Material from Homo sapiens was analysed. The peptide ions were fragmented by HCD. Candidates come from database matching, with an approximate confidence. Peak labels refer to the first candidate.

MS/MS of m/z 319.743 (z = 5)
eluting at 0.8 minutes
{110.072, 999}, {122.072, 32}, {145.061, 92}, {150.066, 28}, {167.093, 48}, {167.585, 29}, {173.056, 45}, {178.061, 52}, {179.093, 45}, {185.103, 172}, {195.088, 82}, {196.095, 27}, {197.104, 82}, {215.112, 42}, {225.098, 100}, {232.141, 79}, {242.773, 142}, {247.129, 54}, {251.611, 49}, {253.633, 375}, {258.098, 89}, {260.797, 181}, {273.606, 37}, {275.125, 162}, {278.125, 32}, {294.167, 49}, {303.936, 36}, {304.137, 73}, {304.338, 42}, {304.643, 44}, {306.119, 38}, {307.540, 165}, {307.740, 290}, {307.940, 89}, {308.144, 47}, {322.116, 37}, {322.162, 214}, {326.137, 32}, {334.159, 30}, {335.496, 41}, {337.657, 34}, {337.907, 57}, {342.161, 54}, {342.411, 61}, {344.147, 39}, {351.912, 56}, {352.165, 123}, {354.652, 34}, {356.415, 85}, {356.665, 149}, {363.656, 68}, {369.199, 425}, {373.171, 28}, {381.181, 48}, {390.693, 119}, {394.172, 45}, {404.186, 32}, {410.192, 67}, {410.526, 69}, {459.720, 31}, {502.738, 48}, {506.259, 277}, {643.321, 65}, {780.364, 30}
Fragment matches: immonium H 110.072, a1 145.061, internal-GH-CO 167.093, b1 173.056, y3++ 185.103, internal-GH 195.088, internal-HS-CO 197.104, y5+++ 215.112, internal-HS 225.098, y2 232.141, internal-HH-CO 247.129, y4++ 253.633, y6+++ 260.797, internal-HH 275.125, internal-HR 294.167, y5++ 322.162, y8+++ 335.496, y3 369.199, y9+++ 381.181, y6++ 390.693, y10+++ 410.192, y10+++ M+1 410.526, y8++ 502.738, y4 506.259, y5 643.321
Candidates:
* [Carbamyl]-EGHSHSHHHHHRG, probability 99%
Matched intensity: 62%
Bond coverage: 9 of 12
Residues the ladder does not order: G2-H3, S6-H7, R12-G13